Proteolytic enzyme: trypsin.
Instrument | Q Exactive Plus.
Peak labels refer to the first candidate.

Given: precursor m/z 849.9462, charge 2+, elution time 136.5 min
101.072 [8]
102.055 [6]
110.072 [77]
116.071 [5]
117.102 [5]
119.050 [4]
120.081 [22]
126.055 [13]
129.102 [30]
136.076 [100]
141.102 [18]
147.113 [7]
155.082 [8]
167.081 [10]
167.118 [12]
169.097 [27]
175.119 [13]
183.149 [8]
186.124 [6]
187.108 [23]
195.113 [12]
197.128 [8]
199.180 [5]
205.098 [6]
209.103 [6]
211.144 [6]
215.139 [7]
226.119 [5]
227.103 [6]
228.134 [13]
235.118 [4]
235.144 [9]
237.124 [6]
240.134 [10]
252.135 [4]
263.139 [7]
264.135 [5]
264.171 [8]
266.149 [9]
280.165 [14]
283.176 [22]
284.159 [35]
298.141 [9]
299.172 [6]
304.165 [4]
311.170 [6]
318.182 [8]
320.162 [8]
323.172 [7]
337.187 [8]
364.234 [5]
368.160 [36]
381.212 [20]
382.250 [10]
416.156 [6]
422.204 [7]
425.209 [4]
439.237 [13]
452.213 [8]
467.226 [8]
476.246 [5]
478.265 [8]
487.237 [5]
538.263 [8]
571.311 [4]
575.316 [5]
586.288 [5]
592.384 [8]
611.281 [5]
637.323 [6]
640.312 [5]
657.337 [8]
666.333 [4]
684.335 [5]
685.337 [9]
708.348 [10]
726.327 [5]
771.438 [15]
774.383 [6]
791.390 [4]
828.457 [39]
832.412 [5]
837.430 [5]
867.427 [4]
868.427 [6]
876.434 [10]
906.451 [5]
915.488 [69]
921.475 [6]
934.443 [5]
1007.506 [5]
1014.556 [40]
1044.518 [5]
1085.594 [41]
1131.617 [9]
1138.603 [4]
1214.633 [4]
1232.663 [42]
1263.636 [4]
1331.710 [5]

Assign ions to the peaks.
175.119 -> y_1 +R, 304.165 -> y_2 +E, 476.246 -> y_4 +TA, 575.316 -> y_5 +V, 771.438 -> y_7 +PV, 828.457 -> y_8 +G, 915.488 -> y_9 +S, 1014.556 -> y_10 +V, 1085.594 -> y_11 +A, 1232.663 -> y_12 +F, 205.098 -> b_2 +FG, 368.160 -> b_3 +Y, 467.226 -> b_4 +V, 685.337 -> b_6 +FA, 1007.506 -> b_10-H2O, 439.237 -> a_4, 657.337 -> a_6, 318.182 -> internal-VFA, 320.162 -> internal-GYV, 102.055 -> Imm-E, 120.081 -> Imm-F, 136.076 -> Imm-Y

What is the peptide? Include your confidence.
FGYVFAVSGPVVTAER
Match probability: 0.99
Other contenders: none

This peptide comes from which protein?
V-type proton ATPase catalytic subunit A (VhaA, O16109), residues 16 to 31.

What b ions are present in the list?
b2, b3, b4 and b6.

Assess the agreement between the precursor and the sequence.
The expected m/z is 849.9461, making the error +0.1 ppm.

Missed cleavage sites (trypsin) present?
There are none.